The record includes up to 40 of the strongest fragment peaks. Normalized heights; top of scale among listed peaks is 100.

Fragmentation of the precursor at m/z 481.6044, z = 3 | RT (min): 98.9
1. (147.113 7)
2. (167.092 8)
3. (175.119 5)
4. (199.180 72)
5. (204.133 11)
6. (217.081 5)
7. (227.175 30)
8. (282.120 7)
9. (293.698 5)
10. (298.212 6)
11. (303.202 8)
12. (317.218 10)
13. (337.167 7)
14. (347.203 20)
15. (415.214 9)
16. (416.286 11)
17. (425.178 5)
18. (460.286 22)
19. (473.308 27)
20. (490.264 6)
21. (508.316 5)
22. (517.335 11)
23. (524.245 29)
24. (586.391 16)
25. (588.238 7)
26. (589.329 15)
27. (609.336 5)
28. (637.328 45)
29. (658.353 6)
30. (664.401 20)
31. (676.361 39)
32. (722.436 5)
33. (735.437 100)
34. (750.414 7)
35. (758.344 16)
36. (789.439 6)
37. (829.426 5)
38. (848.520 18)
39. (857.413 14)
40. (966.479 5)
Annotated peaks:
y1: 147.11
y2: 204.13
y6++: 293.70
y3: 317.22
y4: 416.29
b3: 425.18
y5: 473.31
y6: 586.39
b4: 588.24
b6: 758.34
b7: 857.41
Best match: TEH[Carbamidomethyl]YLGVLGVLGK
Certainty: 35%
Lower-ranked matches: [Carbamidomethyl]-TEHYLGVLGVLGK (prob. 30%); TE[Carbamidomethyl]HYLGVLGVLGK (prob. 5%)
Observed mass: 1441.791 Da

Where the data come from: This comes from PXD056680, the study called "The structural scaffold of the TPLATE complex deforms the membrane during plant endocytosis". The sample was taken from Arabidopsis thaliana. The study determines the structure and flexibility of the plant TPLATE endocytic complex by integrative structural approaches including crosslinking mass spectrometry. Purified TPLATE complex crosslinked with DSSO in solution, reduced, alkylated, Trypsin/LysC digested; nanoLC on 50 cm μPAC C18 column, Orbitrap Fusion Lumos data-dependent acquisition with stepped HCD. Enzymatic digestion was performed using trypsin.